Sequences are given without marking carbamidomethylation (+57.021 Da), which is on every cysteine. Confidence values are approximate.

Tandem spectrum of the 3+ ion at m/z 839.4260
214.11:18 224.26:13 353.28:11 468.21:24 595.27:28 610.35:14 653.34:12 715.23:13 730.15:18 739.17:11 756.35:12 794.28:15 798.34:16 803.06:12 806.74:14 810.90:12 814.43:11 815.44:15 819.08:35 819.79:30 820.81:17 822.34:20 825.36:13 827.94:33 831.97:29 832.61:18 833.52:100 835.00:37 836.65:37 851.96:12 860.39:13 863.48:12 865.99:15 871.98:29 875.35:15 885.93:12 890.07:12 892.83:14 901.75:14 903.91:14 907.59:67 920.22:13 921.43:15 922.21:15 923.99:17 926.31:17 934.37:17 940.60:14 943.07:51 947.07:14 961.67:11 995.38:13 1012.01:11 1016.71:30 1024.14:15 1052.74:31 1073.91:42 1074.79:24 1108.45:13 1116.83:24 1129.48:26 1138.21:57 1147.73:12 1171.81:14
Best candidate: QLQDFAALK[Carbamyl]NRLNNENSDLNR
Posterior probability: 70%
Measured neutral mass: 2515.256 Da
Peak identities:
- y10 2+, 595.27
- y12 2+, 730.15
- y13 2+, 815.44
- y14 2+, 871.98
- y15 2+, 907.59
- y16 2+, 943.07
- y17 2+, 1016.71
- y18 2+, 1073.91
- y19 2+, 1138.21
- b20 2+, 1171.81
- b3-NH3, 353.28
- b4-NH3, 468.21
- b7-H2O, 756.35
- a2, 214.11
- parent-H2O 3+, 833.52

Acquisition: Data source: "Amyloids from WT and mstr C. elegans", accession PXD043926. Sample source (organism): Caenorhabditis elegans. Experimental condition: strain: N2; genotype: wild type; material: whole worms; time: young adult; extract: amyloid enrichment (water-recovered, NaCl-precipitated insoluble fraction). Peptides were produced with trypsin as the protease. Peptides were fragmented with HCD and the spectra were recorded on Orbitrap Fusion Lumos. MS2 resolution: low (0.5 m/z tolerance).